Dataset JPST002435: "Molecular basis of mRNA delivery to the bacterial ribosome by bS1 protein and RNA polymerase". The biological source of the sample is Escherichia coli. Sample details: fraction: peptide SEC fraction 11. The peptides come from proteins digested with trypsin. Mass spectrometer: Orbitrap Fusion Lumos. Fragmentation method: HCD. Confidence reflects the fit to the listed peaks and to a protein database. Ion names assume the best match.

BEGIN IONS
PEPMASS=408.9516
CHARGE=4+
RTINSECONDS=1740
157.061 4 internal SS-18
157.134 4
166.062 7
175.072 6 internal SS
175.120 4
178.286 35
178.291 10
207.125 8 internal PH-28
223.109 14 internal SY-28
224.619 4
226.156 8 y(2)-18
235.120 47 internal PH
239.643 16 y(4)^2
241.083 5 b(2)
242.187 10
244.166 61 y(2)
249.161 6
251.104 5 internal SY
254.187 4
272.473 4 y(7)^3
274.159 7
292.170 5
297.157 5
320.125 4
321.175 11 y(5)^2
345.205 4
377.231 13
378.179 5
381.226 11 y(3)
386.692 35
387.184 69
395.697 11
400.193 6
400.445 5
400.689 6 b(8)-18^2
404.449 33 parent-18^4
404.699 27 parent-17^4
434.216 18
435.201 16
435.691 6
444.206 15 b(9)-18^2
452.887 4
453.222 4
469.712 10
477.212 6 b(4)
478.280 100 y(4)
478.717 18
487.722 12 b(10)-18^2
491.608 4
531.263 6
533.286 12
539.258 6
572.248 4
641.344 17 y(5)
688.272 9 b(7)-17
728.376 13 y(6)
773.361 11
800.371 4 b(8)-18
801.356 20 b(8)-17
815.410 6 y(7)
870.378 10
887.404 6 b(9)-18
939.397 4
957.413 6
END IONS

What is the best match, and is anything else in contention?
(-17.03)-QEVHGNGLSSYPHPK
Confidence in the match: high, 99%

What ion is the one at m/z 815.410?
Ion y(7) is the peak at m/z 815.410: the last 7 residues (SSYPHPK), charge 1+.